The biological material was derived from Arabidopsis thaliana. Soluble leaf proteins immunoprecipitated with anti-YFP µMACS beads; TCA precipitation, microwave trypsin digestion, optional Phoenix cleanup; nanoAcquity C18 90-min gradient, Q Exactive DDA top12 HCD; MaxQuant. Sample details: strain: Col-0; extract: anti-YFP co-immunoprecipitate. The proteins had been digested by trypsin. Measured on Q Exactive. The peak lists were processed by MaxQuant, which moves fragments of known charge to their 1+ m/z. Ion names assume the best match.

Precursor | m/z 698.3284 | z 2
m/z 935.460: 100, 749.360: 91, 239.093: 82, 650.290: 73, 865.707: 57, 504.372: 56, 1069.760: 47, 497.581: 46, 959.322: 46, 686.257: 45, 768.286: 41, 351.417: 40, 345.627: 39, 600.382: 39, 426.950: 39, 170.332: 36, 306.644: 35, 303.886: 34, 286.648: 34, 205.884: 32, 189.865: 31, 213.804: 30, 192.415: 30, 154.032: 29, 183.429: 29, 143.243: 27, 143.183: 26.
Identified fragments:
935.460,y9
749.360,y7
650.290,y6
Putative peptide: ETTESVVTGESEK, strong
Calculated monoisotopic mass: 1394.6413 Da
Precursor error: +0.7 ppm
Bond coverage: 3 of 12
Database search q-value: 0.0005
Observed mass: 1394.642 Da
Order taken from the database: E1-E4, S5-V6, T8-K13